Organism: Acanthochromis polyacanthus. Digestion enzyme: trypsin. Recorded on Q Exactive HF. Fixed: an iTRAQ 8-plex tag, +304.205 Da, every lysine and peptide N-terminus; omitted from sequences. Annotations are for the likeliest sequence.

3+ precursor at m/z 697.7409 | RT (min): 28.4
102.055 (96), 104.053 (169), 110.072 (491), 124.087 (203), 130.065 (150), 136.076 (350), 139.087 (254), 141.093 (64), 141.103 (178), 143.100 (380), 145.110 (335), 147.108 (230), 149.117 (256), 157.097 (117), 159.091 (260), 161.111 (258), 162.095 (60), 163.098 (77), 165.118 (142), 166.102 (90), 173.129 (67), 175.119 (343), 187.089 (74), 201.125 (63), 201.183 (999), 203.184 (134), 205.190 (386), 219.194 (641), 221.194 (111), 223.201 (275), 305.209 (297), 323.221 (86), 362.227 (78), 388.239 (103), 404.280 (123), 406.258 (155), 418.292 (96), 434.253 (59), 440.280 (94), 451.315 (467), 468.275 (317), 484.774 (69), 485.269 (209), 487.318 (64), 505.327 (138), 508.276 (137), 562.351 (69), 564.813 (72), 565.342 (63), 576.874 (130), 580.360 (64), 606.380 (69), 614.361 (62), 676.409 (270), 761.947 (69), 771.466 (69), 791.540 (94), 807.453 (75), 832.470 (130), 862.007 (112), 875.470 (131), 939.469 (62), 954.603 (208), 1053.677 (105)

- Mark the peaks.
  175.12 y1 +R, 791.54 y4 +ALK, 954.60 y5 +Y, 1053.68 y6 +V, 576.87 y7^2 +V, 406.26 b1 +T, 505.33 b2 +V, 606.38 b3 +T, 939.47 b6 +AM(ox)D, 487.32 b2-H2O, 676.41 prec-CH4SO^3, 104.05 Imm-M, 136.08 Imm-Y

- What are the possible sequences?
  TVTAM(ox)DVVYALKR
Estimated confidence: very high, 99%